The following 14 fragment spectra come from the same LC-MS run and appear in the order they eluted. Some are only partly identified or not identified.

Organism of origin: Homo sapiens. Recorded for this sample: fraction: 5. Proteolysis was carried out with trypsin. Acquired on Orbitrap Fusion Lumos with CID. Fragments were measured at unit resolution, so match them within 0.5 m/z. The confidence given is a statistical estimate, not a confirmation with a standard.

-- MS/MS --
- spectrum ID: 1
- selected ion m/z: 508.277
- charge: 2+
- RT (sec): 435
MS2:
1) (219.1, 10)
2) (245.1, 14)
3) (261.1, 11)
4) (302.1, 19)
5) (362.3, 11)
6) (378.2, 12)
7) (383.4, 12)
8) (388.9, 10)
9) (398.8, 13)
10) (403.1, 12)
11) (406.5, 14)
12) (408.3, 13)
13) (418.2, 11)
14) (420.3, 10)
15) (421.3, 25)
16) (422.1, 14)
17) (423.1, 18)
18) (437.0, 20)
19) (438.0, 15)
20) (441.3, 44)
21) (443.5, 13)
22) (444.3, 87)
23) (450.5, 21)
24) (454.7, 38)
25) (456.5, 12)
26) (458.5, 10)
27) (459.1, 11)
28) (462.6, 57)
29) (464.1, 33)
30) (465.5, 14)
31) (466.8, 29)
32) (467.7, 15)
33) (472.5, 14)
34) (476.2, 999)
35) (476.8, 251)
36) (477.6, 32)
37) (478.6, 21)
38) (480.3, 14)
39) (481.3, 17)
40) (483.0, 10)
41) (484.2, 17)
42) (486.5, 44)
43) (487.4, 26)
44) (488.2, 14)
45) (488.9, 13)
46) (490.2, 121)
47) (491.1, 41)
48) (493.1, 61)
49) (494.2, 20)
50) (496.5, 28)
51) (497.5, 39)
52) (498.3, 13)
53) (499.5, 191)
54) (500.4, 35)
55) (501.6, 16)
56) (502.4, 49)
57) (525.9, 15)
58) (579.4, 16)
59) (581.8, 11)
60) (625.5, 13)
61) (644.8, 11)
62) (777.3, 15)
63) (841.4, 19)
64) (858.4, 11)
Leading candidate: not identified

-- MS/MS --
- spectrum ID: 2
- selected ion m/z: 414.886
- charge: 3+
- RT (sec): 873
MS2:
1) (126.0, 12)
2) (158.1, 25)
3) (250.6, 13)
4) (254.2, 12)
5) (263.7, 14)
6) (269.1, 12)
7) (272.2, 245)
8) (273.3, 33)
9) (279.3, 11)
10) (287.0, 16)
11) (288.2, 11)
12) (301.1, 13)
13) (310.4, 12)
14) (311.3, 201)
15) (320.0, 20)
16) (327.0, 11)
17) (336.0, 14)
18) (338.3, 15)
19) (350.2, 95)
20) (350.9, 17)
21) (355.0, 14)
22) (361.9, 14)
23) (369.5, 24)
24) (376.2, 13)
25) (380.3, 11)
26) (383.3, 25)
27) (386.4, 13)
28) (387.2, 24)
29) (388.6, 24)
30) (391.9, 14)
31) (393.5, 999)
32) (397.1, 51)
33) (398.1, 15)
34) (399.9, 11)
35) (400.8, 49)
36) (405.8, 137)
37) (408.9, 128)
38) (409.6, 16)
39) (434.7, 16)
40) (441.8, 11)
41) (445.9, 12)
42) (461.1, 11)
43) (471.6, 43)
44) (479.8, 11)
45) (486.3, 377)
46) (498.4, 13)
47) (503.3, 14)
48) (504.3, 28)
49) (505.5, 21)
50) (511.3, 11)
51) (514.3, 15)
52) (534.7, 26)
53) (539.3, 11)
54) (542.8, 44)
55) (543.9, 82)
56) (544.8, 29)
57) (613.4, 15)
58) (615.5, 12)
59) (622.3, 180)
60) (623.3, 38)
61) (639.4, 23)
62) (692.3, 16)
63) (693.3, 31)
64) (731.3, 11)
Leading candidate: no confident match

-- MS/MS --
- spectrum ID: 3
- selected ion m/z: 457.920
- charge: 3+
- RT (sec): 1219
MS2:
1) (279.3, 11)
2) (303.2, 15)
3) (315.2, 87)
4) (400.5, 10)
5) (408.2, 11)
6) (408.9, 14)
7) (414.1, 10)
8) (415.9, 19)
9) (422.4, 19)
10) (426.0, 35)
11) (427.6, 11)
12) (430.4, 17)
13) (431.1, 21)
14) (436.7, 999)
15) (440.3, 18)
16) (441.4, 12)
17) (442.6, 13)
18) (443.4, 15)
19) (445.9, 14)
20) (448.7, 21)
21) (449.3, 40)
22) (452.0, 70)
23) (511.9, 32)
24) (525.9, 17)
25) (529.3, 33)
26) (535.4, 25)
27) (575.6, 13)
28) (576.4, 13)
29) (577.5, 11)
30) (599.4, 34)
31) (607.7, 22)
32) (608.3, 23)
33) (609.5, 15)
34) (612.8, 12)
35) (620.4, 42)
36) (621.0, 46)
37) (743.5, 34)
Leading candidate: unidentified

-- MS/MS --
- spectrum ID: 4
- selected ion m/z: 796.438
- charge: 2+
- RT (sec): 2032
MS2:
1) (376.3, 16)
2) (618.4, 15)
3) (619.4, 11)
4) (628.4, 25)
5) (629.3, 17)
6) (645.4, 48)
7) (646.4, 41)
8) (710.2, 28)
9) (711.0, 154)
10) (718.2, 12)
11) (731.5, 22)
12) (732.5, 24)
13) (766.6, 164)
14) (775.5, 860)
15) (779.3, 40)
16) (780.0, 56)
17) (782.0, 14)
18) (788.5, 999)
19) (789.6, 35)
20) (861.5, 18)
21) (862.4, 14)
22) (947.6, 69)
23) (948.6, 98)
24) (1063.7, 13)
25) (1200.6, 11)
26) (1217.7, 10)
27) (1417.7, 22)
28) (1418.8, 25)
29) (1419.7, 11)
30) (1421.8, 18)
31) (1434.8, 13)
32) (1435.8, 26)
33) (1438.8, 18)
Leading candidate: no reliable match

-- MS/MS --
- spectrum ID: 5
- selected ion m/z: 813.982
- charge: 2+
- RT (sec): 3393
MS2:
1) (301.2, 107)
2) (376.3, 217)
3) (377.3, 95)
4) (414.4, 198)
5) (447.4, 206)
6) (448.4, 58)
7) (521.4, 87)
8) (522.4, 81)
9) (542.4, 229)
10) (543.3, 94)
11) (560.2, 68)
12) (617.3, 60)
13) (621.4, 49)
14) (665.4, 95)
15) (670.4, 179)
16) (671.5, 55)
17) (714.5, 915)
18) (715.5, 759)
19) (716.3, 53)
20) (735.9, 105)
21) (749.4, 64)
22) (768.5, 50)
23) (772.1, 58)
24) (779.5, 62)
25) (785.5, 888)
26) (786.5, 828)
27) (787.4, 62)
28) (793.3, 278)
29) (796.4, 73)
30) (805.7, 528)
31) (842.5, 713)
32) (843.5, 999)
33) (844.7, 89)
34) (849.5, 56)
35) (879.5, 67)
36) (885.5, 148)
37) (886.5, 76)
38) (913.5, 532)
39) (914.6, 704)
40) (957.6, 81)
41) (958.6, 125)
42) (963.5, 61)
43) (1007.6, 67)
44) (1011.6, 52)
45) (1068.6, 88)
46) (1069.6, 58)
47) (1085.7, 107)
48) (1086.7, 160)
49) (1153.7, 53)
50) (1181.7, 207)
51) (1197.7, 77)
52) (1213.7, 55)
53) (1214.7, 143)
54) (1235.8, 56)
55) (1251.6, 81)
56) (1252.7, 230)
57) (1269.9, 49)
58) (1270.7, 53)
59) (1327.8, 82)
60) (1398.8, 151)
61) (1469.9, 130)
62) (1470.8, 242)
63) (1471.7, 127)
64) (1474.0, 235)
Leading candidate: unknown

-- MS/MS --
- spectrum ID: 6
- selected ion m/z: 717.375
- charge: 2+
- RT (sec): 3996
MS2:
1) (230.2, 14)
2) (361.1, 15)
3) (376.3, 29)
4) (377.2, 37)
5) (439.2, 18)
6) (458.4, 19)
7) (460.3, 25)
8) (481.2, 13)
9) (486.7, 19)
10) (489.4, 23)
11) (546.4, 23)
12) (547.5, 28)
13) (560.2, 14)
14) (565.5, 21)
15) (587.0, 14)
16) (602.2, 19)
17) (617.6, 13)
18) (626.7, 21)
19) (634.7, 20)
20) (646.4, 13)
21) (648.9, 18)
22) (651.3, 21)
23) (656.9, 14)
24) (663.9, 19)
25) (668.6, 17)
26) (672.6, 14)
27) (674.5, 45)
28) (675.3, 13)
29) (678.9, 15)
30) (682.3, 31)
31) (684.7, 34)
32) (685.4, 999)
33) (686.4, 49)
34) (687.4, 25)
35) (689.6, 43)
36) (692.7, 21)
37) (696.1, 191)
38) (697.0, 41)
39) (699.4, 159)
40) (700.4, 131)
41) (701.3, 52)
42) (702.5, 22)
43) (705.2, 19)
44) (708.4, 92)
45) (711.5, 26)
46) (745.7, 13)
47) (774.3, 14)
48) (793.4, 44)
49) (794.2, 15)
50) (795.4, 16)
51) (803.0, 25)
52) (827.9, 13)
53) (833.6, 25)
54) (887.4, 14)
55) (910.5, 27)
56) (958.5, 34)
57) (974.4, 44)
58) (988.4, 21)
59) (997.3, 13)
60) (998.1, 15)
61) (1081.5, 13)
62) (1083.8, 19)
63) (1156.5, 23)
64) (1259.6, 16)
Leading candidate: (+229.16)-MDASVQPGPFR
Estimated confidence: low
Lower-ranked matches: none close
Peak labels:
708.4 p-H2O²⁺
547.5 b3

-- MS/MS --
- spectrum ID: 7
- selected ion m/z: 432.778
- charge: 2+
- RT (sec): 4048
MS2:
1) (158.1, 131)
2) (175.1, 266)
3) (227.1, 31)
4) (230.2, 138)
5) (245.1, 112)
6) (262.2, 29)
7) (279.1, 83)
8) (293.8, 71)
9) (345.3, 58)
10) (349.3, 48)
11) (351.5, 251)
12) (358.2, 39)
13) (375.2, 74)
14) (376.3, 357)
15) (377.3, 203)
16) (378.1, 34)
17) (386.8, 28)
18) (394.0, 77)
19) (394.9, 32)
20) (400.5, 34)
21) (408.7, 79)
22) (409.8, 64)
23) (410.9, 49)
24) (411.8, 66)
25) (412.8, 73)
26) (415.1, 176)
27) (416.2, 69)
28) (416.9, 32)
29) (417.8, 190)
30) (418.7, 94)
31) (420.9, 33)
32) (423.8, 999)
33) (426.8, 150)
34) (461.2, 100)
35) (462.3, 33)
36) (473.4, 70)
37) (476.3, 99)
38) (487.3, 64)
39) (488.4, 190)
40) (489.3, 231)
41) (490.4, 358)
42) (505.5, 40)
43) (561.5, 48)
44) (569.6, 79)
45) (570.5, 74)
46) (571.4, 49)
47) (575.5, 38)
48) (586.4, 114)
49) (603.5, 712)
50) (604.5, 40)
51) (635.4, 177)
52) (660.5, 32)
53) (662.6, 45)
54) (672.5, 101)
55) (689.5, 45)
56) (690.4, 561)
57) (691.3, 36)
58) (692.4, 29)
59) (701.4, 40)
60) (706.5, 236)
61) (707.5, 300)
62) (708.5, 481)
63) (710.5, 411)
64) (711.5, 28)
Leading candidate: none found

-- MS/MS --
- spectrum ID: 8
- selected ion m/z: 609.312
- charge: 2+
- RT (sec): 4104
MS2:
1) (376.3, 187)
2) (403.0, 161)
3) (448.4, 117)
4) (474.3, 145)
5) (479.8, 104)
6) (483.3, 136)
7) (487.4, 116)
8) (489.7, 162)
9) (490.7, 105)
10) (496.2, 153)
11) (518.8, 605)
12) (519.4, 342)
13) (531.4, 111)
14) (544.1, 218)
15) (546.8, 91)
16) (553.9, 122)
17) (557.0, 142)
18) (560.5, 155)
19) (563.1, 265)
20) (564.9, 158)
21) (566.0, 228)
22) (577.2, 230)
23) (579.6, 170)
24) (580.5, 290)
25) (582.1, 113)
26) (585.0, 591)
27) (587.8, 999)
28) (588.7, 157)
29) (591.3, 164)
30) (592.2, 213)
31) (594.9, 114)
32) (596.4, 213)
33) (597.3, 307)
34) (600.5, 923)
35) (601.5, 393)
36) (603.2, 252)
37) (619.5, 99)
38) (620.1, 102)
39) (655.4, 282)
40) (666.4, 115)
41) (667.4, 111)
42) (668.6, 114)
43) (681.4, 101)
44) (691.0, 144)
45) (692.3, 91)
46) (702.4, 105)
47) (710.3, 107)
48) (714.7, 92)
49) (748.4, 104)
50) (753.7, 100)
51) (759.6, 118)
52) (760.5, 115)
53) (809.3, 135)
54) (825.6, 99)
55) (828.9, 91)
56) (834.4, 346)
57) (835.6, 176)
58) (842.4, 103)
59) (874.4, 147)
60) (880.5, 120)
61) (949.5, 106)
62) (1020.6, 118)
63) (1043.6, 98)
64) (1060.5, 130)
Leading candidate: unidentified

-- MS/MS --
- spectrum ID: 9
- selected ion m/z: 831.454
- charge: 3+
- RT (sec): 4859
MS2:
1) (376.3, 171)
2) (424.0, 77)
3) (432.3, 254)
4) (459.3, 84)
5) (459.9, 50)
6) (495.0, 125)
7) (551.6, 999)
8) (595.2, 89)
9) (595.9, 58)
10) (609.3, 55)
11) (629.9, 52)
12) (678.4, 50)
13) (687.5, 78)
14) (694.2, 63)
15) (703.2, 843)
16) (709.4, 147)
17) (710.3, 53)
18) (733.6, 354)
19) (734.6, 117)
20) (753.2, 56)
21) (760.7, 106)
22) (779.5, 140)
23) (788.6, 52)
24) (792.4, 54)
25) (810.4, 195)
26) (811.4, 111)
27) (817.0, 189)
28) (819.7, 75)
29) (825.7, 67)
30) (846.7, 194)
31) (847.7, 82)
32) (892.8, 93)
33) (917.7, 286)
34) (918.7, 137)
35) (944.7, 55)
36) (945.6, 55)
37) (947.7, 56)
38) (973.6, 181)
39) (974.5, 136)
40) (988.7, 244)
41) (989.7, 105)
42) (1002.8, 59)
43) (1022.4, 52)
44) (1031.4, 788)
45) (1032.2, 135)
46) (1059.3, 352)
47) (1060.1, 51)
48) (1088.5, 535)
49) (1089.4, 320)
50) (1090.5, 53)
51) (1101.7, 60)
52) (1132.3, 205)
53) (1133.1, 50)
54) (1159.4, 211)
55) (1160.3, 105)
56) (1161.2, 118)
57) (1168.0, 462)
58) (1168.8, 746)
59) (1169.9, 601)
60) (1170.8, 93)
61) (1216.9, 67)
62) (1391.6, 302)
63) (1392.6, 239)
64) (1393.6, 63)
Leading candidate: no reliable match

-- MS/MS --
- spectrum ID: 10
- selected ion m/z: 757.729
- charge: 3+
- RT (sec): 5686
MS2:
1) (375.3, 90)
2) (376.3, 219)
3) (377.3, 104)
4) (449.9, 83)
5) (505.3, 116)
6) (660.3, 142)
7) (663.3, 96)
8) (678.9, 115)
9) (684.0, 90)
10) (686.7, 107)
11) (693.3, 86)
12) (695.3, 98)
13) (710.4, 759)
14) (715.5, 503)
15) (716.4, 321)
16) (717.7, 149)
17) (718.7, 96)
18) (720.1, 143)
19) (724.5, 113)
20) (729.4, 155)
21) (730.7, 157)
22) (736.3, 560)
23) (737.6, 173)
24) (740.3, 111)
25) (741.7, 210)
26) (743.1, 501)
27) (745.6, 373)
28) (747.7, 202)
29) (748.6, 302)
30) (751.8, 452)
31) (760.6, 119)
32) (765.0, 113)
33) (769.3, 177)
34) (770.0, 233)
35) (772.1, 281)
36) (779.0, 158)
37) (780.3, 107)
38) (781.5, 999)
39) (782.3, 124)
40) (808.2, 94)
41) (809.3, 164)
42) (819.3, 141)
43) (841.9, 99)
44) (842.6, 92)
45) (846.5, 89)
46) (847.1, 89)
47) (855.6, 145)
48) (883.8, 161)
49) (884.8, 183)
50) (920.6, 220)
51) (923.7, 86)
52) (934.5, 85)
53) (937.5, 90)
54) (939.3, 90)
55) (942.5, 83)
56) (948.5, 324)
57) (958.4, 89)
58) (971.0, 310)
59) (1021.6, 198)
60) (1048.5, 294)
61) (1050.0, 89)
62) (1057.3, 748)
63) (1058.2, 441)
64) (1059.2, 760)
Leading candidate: no confident match

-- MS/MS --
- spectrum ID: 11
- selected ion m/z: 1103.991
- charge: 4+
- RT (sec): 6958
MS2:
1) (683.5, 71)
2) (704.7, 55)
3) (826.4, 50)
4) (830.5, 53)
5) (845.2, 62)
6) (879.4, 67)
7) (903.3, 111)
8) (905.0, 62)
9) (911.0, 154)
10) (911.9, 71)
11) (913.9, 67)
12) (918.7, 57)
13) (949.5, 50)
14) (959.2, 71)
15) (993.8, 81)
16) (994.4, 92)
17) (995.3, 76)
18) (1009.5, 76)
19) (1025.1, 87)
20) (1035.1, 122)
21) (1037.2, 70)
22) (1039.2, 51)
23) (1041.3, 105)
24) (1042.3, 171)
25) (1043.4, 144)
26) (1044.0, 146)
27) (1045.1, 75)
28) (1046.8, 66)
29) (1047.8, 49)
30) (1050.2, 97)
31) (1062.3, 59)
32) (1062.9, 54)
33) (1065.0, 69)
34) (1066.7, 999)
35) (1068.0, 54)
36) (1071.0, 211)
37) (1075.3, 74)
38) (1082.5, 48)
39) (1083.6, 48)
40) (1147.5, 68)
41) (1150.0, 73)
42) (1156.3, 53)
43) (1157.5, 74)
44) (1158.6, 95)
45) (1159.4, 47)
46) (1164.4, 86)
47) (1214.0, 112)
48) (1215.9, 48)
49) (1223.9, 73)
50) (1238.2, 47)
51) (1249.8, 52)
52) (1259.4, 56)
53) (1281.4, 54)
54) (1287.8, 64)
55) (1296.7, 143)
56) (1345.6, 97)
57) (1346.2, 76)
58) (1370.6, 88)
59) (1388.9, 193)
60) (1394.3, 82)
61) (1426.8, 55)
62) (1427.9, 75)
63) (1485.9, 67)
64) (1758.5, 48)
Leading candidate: no reliable match

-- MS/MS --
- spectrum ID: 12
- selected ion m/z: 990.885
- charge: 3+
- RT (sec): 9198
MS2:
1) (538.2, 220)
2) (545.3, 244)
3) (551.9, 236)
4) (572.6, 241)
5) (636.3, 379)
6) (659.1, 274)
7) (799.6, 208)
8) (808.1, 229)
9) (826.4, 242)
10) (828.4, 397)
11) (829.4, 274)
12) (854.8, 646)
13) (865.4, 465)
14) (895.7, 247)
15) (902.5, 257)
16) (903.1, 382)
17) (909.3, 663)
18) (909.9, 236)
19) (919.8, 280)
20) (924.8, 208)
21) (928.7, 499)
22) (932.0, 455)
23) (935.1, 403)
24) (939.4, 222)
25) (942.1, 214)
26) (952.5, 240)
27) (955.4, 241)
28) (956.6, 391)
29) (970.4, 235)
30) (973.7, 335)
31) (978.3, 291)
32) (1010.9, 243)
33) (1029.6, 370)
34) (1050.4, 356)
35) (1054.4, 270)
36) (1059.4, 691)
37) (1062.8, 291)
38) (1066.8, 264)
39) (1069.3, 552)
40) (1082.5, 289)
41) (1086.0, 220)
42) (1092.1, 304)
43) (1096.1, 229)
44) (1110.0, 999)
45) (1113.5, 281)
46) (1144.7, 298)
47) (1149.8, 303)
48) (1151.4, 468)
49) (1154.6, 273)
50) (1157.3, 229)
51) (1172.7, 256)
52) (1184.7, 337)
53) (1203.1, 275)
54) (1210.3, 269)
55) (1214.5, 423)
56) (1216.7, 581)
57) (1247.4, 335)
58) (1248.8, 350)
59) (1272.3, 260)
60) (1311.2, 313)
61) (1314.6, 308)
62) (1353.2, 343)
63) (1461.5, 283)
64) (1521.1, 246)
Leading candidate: unassigned

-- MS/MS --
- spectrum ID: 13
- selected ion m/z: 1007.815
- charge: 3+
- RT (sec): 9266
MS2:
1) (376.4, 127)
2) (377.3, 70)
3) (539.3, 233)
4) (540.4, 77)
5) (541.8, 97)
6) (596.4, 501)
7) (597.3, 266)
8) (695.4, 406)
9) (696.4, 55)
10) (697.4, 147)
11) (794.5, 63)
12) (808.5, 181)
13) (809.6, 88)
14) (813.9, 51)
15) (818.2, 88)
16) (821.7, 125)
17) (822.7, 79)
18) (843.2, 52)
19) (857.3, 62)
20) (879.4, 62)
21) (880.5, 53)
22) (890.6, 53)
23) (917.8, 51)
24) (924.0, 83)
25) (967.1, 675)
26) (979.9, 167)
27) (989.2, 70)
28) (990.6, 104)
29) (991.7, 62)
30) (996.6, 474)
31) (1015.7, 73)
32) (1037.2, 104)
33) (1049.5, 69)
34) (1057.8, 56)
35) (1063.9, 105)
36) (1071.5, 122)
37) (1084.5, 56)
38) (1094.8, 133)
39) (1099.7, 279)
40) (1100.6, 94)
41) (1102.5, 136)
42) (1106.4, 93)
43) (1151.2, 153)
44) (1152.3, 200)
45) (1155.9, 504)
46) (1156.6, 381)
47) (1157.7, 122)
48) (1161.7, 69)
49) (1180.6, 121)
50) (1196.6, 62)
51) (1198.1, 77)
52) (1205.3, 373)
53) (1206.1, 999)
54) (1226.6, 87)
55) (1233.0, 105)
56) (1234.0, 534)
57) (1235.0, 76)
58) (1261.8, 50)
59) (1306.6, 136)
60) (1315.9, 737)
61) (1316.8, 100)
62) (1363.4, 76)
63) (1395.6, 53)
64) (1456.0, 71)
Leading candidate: no confident match

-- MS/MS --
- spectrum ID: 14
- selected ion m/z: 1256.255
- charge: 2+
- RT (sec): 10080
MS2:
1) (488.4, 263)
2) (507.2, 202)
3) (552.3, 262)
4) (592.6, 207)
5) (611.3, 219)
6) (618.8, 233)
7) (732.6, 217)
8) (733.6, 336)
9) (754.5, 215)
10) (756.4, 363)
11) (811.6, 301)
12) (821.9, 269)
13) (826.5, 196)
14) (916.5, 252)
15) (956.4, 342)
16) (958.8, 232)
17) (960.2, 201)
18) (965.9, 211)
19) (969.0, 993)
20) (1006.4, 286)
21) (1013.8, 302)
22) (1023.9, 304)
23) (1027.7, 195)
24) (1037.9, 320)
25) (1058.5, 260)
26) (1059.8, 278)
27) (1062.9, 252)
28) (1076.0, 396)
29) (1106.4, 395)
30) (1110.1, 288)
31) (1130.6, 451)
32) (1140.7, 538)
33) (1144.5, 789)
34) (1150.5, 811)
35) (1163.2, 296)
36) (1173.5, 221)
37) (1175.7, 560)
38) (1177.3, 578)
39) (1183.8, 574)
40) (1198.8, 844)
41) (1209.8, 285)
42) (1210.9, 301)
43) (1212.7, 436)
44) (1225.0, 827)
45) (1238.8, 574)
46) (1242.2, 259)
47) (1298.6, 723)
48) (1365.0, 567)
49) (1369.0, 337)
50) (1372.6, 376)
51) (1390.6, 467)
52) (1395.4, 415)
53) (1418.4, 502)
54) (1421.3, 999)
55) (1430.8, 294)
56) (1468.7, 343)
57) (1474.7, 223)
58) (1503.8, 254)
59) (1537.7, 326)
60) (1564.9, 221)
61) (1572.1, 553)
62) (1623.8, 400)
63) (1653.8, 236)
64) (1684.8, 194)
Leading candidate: unknown